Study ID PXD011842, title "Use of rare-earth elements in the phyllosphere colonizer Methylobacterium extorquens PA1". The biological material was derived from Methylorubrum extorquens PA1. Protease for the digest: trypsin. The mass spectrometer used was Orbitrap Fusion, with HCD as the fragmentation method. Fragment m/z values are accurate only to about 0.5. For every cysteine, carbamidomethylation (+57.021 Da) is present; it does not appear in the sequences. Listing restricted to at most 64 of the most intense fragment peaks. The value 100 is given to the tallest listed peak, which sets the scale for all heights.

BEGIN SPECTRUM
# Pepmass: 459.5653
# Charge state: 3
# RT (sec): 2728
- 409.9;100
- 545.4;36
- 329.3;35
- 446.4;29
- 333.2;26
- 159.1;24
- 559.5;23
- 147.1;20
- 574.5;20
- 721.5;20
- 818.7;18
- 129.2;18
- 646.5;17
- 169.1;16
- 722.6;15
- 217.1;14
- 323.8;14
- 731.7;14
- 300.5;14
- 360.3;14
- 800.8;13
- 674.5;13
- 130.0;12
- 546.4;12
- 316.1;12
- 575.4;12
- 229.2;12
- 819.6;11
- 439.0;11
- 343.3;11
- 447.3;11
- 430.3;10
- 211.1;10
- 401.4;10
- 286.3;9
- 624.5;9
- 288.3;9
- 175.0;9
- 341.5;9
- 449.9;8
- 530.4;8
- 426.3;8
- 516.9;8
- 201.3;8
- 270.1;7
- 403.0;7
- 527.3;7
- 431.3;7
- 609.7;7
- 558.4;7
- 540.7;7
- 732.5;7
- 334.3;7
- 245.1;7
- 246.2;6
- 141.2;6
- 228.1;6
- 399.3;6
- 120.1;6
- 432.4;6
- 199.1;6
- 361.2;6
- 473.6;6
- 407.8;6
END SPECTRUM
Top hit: ARDSDTGDLLWK
P(correct): 99%
Close rivals: nothing close
PTMs: none
Matched intensity: 49%
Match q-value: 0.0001
Interpreted peaks: 409.9 [b8^2]; 545.4 [b5]; 446.4 [y3]; 333.2 [y2]; 159.1 [imm. W]; 559.5 [y4]; 147.1 [y1]; 818.7 [b8]; 129.2 [y1-H2O]; 646.5 [b6]; 323.8 [b6^2]; 731.7 [y6]; 674.5 [y5]; 546.4 [b5 iso1]; 819.6 [b8 iso1]; 343.3 [b3]; 447.3 [y3 iso1]; 430.3 [b4]; 732.5 [y6 iso1]; 228.1 [b2]